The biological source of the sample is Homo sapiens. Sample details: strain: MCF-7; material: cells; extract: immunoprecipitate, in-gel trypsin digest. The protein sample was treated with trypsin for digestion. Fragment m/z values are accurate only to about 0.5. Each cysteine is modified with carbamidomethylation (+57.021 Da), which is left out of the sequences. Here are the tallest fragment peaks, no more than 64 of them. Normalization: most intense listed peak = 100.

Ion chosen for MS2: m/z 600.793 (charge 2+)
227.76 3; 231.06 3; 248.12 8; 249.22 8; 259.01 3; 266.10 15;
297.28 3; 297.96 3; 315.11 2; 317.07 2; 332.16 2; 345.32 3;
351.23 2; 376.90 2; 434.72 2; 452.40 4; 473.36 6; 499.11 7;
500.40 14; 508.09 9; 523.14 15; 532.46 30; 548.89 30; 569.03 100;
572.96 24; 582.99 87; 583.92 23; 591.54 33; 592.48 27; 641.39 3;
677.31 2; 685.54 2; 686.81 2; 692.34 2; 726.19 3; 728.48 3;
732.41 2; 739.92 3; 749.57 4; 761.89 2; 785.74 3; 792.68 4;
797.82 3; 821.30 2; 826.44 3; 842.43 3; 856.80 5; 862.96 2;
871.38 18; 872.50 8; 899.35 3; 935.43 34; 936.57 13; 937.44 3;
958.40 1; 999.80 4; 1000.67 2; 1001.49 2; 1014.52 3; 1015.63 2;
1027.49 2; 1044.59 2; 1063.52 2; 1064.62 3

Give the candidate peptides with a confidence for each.
HKGEM[+15.9949]ENALR, 99%

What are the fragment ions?
248.12 → b2-H2O
249.22 → b2-NH3
266.10 → b2
452.40 → b4
473.36 → y4
532.46 → y9++
591.54 → prec-H2O++
728.48 → b6
732.41 → y6-NH3
749.57 → y6
842.43 → b7
935.43 → y8
936.57 → y8 isotope

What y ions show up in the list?
y4, y6, y8 and y9.

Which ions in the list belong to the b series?
b2, b4, b6 and b7.